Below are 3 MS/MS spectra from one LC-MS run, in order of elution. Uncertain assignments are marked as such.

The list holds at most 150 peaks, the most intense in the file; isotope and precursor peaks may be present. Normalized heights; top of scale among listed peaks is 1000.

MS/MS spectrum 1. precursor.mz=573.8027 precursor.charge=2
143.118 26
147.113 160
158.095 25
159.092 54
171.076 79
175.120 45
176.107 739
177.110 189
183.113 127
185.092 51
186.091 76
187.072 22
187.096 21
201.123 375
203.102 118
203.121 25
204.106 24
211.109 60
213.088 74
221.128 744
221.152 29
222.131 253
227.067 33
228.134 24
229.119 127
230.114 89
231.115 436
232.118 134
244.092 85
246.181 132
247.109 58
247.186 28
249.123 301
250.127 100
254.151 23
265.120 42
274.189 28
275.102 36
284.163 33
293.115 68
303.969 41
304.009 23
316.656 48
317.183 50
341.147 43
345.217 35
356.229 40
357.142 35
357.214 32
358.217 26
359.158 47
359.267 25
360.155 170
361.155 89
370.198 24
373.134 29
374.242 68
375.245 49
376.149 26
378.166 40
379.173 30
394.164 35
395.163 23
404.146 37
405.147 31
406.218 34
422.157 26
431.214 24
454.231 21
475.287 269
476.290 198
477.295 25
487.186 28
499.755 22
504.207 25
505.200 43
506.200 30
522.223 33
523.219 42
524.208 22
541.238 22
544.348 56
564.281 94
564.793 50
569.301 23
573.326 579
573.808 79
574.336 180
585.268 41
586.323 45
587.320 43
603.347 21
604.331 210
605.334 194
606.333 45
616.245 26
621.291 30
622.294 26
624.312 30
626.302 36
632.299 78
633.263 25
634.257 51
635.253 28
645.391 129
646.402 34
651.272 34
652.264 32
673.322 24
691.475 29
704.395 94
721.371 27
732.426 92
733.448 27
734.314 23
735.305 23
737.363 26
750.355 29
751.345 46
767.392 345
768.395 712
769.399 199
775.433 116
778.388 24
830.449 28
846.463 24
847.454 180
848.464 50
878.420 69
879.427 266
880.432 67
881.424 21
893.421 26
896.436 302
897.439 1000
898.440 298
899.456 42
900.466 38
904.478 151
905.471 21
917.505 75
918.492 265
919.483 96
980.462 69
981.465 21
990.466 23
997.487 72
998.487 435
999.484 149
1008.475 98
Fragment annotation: {"147.113": "y(1) +K", "246.181": "y(2) +V", "359.267": "y(3) +L", "544.348": "y(5) +AN", "645.391": "y(6) +T", "732.426": "y(7) +S", "847.454": "y(8) +N[+0.9840]", "918.492": "y(9) +A", "229.119": "b(2) +EV", "211.109": "b(2)-18", "201.123": "a(2)", "564.793": "prec-18^2", "573.808": "prec^2", "247.186": "y(2) iso1", "848.464": "y(8) iso1"}
Proposed peptides:
1. EVAN[+0.9840]STANLVK	very likely
Intensity explained: 12% | Order taken from the database: E1-V2, A7-N8

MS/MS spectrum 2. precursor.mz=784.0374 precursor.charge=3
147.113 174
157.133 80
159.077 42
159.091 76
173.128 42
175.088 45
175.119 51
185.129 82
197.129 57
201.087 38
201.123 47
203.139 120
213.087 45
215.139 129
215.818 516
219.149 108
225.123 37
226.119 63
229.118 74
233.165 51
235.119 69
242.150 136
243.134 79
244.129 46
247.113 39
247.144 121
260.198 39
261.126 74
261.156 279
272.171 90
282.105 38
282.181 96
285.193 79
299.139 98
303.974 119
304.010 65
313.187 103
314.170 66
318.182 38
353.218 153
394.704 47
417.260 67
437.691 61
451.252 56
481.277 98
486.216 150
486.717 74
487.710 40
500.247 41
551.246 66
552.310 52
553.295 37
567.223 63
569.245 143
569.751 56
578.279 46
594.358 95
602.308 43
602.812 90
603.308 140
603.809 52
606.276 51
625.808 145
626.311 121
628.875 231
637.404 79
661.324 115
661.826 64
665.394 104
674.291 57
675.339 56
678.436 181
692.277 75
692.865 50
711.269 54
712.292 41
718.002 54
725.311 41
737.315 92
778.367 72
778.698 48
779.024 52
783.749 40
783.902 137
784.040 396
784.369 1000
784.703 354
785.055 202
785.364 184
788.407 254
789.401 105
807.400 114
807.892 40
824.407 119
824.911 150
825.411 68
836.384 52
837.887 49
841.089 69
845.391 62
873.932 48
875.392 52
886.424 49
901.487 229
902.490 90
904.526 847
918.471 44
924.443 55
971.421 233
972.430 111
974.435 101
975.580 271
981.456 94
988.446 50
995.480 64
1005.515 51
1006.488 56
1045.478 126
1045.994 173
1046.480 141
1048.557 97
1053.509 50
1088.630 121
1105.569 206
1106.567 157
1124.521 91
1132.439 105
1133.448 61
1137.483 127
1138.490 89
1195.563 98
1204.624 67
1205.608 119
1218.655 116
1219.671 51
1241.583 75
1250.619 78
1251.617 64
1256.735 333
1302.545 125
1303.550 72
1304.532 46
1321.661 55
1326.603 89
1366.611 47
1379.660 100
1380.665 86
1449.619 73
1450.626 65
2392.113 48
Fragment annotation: no assignments
Proposed peptides: unknown

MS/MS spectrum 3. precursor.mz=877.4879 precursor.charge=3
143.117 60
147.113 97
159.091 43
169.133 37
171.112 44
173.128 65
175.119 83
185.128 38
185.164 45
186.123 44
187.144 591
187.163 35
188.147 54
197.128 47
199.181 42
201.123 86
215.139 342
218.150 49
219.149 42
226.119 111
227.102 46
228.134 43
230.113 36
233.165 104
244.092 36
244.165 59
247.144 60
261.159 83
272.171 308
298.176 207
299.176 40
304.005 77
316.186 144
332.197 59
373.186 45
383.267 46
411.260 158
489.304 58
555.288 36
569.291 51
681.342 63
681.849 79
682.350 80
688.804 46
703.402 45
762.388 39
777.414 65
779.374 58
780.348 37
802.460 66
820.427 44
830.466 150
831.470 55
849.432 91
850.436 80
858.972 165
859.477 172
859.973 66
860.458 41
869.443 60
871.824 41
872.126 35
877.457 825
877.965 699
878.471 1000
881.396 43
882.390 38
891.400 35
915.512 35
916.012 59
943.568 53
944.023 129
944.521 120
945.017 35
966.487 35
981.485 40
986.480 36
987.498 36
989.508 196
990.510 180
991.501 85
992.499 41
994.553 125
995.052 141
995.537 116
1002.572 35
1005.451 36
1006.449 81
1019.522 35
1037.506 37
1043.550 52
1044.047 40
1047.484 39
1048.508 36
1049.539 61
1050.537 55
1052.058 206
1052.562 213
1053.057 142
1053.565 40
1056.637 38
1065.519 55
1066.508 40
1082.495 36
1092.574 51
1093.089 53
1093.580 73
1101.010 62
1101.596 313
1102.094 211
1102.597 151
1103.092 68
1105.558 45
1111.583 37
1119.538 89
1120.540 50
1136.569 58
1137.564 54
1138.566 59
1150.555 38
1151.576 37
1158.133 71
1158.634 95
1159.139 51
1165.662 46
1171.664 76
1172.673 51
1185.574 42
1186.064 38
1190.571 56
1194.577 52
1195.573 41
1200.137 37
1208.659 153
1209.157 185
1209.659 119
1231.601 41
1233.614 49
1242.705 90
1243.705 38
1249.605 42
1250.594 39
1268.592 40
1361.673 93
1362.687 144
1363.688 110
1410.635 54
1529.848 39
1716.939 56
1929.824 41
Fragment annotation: {"147.113": "y(1) +K", "218.150": "y(2) +A", "489.304": "y(5) +GTI", "830.466": "y(8) +NNL", "943.568": "y(9) +I", "1056.637": "y(10) +L", "1171.664": "y(11) +D", "1242.705": "y(12) +A", "1716.939": "y(16)", "858.972": "y(16)^2", "915.512": "y(17)^2 +I", "944.023": "y(18)^2 +G", "994.553": "y(19)^2 +T", "1052.058": "y(20)^2 +D", "1101.596": "y(21)^2 +V", "1158.133": "y(22)^2 +I", "1208.659": "y(23)^2 +T", "215.139": "b(2) +TL", "316.186": "b(3) +T", "201.123": "y(2)-17", "1043.550": "y(20)-17^2", "1093.089": "y(21)-17^2", "1200.137": "y(23)-17^2", "197.128": "b(2)-18", "298.176": "b(3)-18", "411.260": "b(4)-18", "187.144": "a(2)", "143.117": "internal-GI-28", "171.112": "internal-GI", "185.128": "internal-IA", "228.134": "internal-IN", "188.147": "a(2) iso1", "299.176": "b(3)-18 iso1", "831.470": "y(8) iso1", "859.477": "y(16)^2 iso1", "859.973": "y(16)^2 iso2", "916.012": "y(17)^2 iso1", "944.521": "y(18)^2 iso1", "945.017": "y(18)^2 iso2", "995.052": "y(19)^2 iso1", "1044.047": "y(20)-17^2 iso1", "1052.562": "y(20)^2 iso1", "1053.057": "y(20)^2 iso2", "1053.565": "y(20)^2 iso3", "1102.094": "y(21)^2 iso1", "1102.597": "y(21)^2 iso2", "1103.092": "y(21)^2 iso3", "1158.634": "y(22)^2 iso1", "1159.139": "y(22)^2 iso2", "1172.673": "y(11) iso1", "1209.157": "y(23)^2 iso1", "1209.659": "y(23)^2 iso2", "1243.705": "y(12) iso1"}
Proposed peptides:
1. TLTIVDTGIGMTK[+57.0215]ADLINNLGTIAK	likely

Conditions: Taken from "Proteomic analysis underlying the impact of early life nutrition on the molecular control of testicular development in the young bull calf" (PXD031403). The specimen is from Bos taurus. Recorded for this sample: material: testes parenchyma. Proteins were cut into peptides with trypsin. MS instrument: Q Exactive | fragmentation: HCD.